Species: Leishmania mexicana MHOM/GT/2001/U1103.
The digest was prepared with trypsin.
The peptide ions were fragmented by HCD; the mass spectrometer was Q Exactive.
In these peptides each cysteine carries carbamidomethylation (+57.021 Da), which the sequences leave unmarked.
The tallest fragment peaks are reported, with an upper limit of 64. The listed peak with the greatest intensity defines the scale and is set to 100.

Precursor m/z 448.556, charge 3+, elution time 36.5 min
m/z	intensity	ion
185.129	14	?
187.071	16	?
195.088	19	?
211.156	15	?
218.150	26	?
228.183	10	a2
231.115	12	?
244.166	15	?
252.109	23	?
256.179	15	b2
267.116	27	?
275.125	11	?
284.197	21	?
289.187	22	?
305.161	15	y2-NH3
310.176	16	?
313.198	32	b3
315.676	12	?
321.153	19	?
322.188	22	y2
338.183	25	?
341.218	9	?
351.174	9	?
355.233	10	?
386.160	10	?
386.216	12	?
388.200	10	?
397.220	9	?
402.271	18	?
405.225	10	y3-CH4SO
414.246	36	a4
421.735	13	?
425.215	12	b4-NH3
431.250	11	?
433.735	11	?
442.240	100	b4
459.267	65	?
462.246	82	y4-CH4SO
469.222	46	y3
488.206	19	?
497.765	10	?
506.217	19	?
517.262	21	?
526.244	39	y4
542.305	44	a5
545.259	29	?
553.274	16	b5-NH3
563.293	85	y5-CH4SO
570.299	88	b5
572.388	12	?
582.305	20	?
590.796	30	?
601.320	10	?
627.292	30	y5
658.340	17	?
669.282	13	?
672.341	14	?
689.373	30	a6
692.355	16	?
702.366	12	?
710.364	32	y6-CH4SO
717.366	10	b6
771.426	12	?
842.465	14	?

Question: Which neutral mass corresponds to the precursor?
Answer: From (m/z − 1.00728) × 3 we get 1342.646 Da.

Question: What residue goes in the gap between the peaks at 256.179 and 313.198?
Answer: The two peaks differ by 57.019; this matches glycine (G), residue mass 57.021.

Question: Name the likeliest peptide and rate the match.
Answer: RVGEQFTGM[Oxidation]FR
ID confidence: 0.99
Probably co-isolated: AAQHHLLAVLAAK (3+, m/z 448.27): y2 218.150, y3 289.187, y4 402.271, b5 545.259, b6 658.340, b7 771.426, b8 842.465